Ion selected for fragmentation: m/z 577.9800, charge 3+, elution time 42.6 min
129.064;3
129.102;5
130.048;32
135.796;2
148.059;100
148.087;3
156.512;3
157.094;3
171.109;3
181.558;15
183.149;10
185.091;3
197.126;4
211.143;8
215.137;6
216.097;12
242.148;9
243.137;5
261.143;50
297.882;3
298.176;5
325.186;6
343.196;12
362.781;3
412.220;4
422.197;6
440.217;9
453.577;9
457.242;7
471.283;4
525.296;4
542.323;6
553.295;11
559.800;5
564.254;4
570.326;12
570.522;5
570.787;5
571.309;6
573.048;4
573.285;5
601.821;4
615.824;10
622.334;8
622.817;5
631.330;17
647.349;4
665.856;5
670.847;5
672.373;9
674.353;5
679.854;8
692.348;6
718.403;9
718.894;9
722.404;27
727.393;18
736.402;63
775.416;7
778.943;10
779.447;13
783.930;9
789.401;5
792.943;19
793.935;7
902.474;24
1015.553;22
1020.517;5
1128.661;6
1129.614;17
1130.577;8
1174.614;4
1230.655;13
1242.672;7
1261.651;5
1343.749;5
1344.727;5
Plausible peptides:
1) AGITNLKKC[+57.0215]STSPLLE (prob. 99%)
Mods: carbamidomethylation on C9; Chemical formula: C74H130N20O25S; Matched intensity: 59%; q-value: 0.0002
Annotated peaks: 129.064: b2; 130.048: y1-H2O; 148.059: y1; 183.149: internal PL-CO; 185.091: internal SP; 197.126: internal IT-H2O; 211.143: internal PL; 215.137: internal IT; 216.097: internal TN; 242.148: b3; 243.137: y2-H2O; 261.143: y2; 298.176: internal SPL; 325.186: b4-H2O; 343.196: b4; 440.217: b5-NH3; 457.242: b5; 471.283: y4; 542.323: a6; 553.295: b6-NH3; 570.326: b6; 622.334: b12-H2O^2; 622.817: b12-NH3^2; 631.330: b12^2; 670.847: b13-H2O^2; 679.854: b13^2; 727.393: b14-H2O^2; 736.402: b14^2; 783.930: b15-H2O^2; 792.943: b15^2; 793.935: y14-NH3^2; 1174.614: b11; 1261.651: b12

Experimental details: The material is from Homo sapiens. Recorded for this sample: material: tear fluid; extract: endogenous peptides (10 kDa filtrate). The peptides went into the measurement without being digested by a protease. Acquisition details: instrument Orbitrap Eclipse, fragmentation HCD.